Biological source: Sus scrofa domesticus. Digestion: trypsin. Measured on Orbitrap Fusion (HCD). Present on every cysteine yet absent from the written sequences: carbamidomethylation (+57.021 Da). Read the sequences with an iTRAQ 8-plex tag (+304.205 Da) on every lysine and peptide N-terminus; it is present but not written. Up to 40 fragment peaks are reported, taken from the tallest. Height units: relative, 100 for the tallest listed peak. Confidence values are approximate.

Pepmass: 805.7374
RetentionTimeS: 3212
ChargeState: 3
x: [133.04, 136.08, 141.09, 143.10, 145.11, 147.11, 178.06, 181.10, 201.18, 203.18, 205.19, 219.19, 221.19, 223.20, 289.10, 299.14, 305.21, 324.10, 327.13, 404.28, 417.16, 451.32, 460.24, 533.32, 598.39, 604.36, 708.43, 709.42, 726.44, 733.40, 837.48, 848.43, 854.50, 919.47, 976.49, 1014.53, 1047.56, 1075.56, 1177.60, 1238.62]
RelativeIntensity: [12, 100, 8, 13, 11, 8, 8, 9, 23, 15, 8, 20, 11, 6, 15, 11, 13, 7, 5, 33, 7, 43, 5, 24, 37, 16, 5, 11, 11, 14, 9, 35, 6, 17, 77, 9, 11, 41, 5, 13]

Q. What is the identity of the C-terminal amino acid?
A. K, that is, lysine.

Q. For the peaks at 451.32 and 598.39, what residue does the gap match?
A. The peaks are 147.07 apart, matching phenylalanine (F) with residue mass 147.07.

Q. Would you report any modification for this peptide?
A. No modifications to list.

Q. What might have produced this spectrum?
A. VEAEDAGVYYCQQFK [99%]

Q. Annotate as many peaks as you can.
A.
* 451.32 = y1
* 598.39 = y2
* 726.44 = y3
* 854.50 = y4
* 1014.53 = y5
* 1177.60 = y6
* 404.28 = b1
* 533.32 = b2
* 604.36 = b3
* 733.40 = b4
* 848.43 = b5
* 919.47 = b6
* 976.49 = b7
* 1075.56 = b8
* 1238.62 = b9
* 708.43 = y3-H2O
* 709.42 = y3-NH3
* 837.48 = y4-NH3
* 1047.56 = a8
* 289.10 = int. CQ
* 299.14 = int. YY-CO
* 324.10 = int. YC
* 327.13 = int. YY
* 417.16 = int. CQQ
* 133.04 = immonium C(cam)
* 136.08 = immonium Y
* 305.21 = whole tag

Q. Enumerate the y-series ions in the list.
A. y1, y2, y3, y4, y5 and y6.

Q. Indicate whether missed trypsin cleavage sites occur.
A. Zero missed sites.

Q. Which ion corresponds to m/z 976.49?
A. At m/z 976.49: b7, corresponding to the first 7 residues (VEAEDAG), charge 1+.